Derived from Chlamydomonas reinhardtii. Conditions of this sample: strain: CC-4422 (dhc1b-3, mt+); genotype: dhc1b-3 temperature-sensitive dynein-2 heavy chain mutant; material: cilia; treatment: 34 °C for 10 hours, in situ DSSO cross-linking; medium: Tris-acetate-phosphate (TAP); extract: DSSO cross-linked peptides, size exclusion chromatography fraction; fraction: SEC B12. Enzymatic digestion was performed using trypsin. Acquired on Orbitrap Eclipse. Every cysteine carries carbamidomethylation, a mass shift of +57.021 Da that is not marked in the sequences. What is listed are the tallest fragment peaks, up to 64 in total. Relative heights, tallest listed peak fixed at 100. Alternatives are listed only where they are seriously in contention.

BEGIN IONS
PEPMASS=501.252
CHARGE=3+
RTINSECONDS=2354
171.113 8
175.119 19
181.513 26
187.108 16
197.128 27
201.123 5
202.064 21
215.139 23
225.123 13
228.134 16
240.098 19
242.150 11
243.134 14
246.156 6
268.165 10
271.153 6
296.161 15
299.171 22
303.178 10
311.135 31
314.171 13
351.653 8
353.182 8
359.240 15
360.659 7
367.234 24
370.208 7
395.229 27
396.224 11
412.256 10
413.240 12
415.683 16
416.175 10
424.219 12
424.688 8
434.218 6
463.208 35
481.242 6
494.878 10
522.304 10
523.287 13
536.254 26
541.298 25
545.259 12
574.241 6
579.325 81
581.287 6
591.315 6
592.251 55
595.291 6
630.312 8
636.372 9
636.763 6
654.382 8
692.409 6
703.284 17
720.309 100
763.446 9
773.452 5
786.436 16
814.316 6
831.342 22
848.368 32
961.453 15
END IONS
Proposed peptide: ELAVQIQQECQR - very high, 99%
Modified residues: only the fixed ones
Chemical formula: C61H104N20O22S
Calculated mass: 1500.7355 Da
Cleavages seen: 10 of 11
Taxon: Chlamydomonas reinhardtii
Ions assigned:
720.31  y5
592.25  y4
463.21  y3
848.37  y6
395.23  b4-H2O
536.25  y8-H2O++
541.30  b5
215.14  a2
831.34  y6-NH3
299.17  int. AVQ
175.12  y1
703.28  y5-NH3
415.68  y6-H2O++
228.13  int. VQ
296.16  b3-H2O
961.45  y7
243.13  b2
314.17  b3
225.12  b2-H2O
523.29  b5-H2O
413.24  b4
545.26  y8++
242.15  int. QI
303.18  y2
412.26  int. LAVQ
416.18  y6-NH3++
636.37  b6-H2O
630.31  y10++
424.69  y6++
654.38  b6
171.11  int. AV
351.65  y5-H2O++
360.66  y5++
370.21  int. QIQ
574.24  y4-H2O